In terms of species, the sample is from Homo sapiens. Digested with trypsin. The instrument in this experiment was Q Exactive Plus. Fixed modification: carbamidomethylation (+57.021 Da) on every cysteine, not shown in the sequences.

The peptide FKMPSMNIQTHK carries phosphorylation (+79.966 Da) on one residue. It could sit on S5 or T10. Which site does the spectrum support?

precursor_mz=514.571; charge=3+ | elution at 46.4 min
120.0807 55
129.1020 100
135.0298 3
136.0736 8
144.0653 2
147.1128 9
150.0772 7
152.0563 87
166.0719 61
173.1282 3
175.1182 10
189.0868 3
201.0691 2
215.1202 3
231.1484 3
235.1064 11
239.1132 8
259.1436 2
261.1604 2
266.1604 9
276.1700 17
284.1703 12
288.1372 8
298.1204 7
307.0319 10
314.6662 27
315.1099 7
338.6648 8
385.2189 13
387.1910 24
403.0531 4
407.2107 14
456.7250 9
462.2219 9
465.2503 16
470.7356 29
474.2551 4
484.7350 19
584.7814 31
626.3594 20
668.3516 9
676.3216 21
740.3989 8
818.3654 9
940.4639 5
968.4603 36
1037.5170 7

Checked against y3 at 385.2189, y5 at 626.3594 and y6 at 740.3989: S5 fits, no fit for T10. The site is S5: FKMPS(+79.97)MNIQTHK.

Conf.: 0.99
Assignments:
ion	m/z
y1-H2O	129.1020
immonium F	120.0807
y10-H3PO4^2	584.7814
y8-H3PO4^2	470.7356
y5	626.3594
b2	276.1700
b3	407.2107
y3	385.2189
y2	284.1703
y1	147.1128
b7-H3PO4	818.3654
y2-H2O	266.1604
y6	740.3989
y9-H3PO4	1037.5170
y8-H3PO4	940.4639
b2-NH3	259.1436